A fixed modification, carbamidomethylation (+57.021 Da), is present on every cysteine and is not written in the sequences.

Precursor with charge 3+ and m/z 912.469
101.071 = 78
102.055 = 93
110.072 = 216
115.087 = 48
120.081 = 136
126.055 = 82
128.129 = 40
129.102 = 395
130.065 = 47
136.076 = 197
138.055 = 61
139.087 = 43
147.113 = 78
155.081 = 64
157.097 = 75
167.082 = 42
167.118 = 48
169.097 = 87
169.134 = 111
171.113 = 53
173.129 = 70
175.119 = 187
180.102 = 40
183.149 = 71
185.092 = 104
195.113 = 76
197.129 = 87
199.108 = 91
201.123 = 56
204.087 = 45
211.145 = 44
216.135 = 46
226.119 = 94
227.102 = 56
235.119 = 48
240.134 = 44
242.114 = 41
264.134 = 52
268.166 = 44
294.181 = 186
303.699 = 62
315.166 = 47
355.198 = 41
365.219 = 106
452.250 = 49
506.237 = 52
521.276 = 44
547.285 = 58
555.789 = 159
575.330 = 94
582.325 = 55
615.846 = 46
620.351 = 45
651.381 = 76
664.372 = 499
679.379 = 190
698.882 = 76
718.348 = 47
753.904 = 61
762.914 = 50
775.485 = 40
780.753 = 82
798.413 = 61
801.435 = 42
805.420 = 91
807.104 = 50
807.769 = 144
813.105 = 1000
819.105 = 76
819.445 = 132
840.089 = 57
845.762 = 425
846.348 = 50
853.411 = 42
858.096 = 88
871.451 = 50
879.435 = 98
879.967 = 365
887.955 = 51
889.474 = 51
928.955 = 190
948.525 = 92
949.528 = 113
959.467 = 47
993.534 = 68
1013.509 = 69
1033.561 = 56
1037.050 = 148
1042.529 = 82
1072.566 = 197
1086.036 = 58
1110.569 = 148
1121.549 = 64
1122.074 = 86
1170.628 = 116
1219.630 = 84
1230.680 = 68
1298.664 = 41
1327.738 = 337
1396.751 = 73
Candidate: LSPPVASGGIPHQS[Phospho]PPTKVTEWITR (99%)
Molecular formula: C120H192N33O38P
Protein match: Msx2-interacting protein (SPEN, Q96T58)
Protein positions: 2480-2504
Taxon: Homo sapiens
Precursor neutral mass: 2734.385 Da
Residues the ladder does not order: L1-S2, P3-V5, G8-I10, P11-S14, P16-V19, T20-E21, W22-T24
Peaks accounted for:
m/z 101.071: imm(Q)
m/z 102.055: imm(E)
m/z 110.072: imm(H)
m/z 173.129: a2
m/z 175.119: y1
m/z 201.123: b2
m/z 268.166: internal-PVA
m/z 294.181: internal-PPV
m/z 315.166: internal-VASG
m/z 355.198: internal-PVAS
m/z 365.219: internal-PPVA
m/z 452.250: internal-PPVAS
m/z 575.330: y4
m/z 615.846: y10++
m/z 664.372: y11++
m/z 698.882: y12-H3PO4++
m/z 762.914: y13-H3PO4++
m/z 805.420: y6
m/z 845.762: y23+++
m/z 879.967: y15-H3PO4++
m/z 928.955: y15++
m/z 993.534: y18-H3PO4++
m/z 1037.050: y19-H3PO4++
m/z 1042.529: y18++
m/z 1086.036: y19++
m/z 1121.549: y20++
m/z 1170.628: y22-H3PO4++
m/z 1230.680: y10
m/z 1327.738: y11
m/z 1396.751: y12-H3PO4

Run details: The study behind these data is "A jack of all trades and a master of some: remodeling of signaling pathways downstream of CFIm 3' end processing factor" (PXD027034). The biological source of the sample is Homo sapiens. MS/MS acquired on Q Exactive HF.